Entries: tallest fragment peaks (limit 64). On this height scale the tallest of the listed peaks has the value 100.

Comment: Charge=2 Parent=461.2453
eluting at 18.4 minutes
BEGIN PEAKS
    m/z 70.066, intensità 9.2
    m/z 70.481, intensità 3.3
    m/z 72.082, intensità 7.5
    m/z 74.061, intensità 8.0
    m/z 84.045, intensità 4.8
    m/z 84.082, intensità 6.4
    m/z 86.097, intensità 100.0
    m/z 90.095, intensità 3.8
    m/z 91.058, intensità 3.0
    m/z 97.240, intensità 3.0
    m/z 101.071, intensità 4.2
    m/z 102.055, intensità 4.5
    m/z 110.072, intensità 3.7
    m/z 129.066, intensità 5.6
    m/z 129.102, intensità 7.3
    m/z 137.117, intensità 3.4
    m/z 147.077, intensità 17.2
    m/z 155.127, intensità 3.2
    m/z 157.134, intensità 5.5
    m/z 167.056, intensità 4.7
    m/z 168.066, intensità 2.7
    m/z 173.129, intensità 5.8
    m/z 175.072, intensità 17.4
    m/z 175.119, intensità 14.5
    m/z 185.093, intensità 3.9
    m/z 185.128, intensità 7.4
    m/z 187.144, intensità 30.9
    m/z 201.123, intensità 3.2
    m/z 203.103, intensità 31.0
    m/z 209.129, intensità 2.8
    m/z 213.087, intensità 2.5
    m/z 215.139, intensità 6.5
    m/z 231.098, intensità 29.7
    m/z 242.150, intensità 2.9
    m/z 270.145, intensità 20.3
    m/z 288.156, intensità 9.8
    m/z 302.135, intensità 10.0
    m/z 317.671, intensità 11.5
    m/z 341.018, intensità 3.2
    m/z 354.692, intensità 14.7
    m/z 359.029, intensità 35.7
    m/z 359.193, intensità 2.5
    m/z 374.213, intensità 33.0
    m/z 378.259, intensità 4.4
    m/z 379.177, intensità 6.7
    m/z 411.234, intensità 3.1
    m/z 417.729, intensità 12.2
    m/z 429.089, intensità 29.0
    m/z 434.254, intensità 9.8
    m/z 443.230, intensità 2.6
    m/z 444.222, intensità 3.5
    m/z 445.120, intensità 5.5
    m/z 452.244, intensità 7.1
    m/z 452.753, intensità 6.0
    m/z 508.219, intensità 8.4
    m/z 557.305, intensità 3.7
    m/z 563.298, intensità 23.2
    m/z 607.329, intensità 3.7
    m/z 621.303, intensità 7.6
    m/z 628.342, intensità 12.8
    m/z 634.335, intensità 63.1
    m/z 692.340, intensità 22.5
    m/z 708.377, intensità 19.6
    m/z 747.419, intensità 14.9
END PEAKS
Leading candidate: SSIAEMKR
Probability: 0.99
Modified residues: none
Calculated monoisotopic mass: 920.4750 Da
Precursor error: +1.2 ppm
Backbone bonds with an ion: 6 of 7
Taxon: Drosophila melanogaster
Measured neutral mass: 920.476 Da
Residues the ladder does not order: M6-K7
Ion assignments:
Imm-E-H2O 84.05
Imm-K-NH3 84.08
Imm-L/I 86.10
Imm-E 102.06
a2 147.08
internal IA-CO 157.13
internal SI-CO 173.13
b2 175.07
y1 175.12
internal IA 185.13
internal SI 201.12
b3-H2O 270.15
b3 288.16
y5++ 317.67
b4 359.19
y6++ 374.21
y7++ 417.73
y3 434.25
parent-H2O++ 452.24
y4 563.30
y5 634.34
y6 747.42

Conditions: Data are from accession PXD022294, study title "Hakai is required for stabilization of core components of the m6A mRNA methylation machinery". Taxon: Drosophila melanogaster. Conditions of this sample: strain: S2R+; material: cells; silac mix: Hakai knockdown (heavy) vs lacZ control knockdown (light), forward. Protease used: trypsin. Acquisition: HCD on Q Exactive Plus.